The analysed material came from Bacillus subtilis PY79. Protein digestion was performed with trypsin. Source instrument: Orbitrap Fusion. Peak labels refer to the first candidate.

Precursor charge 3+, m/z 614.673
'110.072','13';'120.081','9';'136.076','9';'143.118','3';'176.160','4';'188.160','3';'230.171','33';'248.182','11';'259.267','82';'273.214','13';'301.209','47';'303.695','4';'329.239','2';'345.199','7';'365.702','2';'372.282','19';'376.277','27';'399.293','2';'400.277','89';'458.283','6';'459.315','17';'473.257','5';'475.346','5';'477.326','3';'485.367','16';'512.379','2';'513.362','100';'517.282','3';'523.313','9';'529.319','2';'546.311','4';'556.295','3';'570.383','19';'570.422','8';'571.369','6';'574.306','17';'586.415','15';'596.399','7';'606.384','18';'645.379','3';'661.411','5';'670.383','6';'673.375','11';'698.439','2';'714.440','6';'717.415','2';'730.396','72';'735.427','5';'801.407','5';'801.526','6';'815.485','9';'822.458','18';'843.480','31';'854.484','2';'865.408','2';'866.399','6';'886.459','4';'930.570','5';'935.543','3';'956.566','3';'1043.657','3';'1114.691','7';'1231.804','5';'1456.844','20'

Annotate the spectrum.
730.396: b5 | 230.171: intact tag | 843.480: b6 | 376.277: y1 | 822.458: y5-CH4SO | 606.384: y3-CH4SO | 459.315: y2-CH4SO | 574.306: b3 | 673.375: b4 | 120.081: Imm-F | 815.485: a6 | 523.313: y2 | 345.199: b1 | 670.383: y3 | 473.257: b2 | 735.427: y4-CH4SO | 886.459: y5 | 546.311: a3 | 956.566: b7 | 935.543: y6-CH4SO | 556.295: b3-H2O | 645.379: a4

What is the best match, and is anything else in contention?
(+229.16)-DQTVGIISEFM(+15.99)K(+229.16) [almost certain]

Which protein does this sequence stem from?
L-Ala--D-Glu endopeptidase (lytH, O32130), residues 152 to 163.

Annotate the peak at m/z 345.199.
m/z 345.199 is b1: the first residue (D), charge 1+.

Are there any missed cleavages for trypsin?
None.